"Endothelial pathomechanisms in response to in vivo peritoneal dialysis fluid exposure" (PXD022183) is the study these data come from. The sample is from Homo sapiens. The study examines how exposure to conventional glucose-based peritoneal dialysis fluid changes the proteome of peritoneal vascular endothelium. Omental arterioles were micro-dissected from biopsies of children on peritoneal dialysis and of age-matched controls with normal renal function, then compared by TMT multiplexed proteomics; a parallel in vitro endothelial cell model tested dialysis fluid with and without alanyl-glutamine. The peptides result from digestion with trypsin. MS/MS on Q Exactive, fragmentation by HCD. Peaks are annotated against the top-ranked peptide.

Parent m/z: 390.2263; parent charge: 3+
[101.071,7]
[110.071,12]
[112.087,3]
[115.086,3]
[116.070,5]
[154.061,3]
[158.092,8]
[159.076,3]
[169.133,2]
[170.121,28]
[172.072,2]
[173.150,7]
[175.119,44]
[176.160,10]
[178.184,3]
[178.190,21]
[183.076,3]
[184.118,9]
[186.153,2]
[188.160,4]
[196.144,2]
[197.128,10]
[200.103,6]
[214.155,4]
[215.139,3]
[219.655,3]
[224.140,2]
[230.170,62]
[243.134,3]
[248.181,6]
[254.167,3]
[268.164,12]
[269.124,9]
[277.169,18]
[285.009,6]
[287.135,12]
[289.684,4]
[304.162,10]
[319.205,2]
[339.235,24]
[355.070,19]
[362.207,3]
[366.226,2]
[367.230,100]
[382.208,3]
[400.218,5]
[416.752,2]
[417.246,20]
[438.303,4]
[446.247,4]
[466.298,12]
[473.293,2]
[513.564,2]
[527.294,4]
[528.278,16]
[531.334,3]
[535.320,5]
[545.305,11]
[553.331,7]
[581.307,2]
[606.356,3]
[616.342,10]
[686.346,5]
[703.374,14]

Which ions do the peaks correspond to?
101.071 is imm Q, 110.071 is imm H, 112.087 is imm R-NH3, 158.092 is y1-NH3, 159.076 is SA internal, 175.119 is y1, 184.118 is b1++, 200.103 is AQ internal, 215.139 is LE-CO internal, 230.170 is cleaved tag, 243.134 is LE internal, 268.164 is b3-H2O++, 277.169 is b3++, 287.135 is y2-NH3, 304.162 is y2, 339.235 is a1, 367.230 is b1, 400.218 is y3-NH3, 417.246 is y3, 438.303 is a2, 466.298 is b2, 527.294 is y4-H2O, 528.278 is y4-NH3, 535.320 is b3-H2O, 545.305 is y4, 553.331 is b3, 606.356 is b4-H2O, 616.342 is y5, 686.346 is y6-NH3, 703.374 is y6

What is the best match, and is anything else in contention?
(tmt)-HVSAQLER
Confidence: 99%
Other contenders: none in contention

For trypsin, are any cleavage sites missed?
No.

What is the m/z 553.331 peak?
The identity of the m/z 553.331 peak is b3: the first 3 residues (HVS), charge 1+.

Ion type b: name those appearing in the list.
b1, b2 and b3.

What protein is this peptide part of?
Catenin delta-1 (CTNND1, O60716), residues 36 to 43.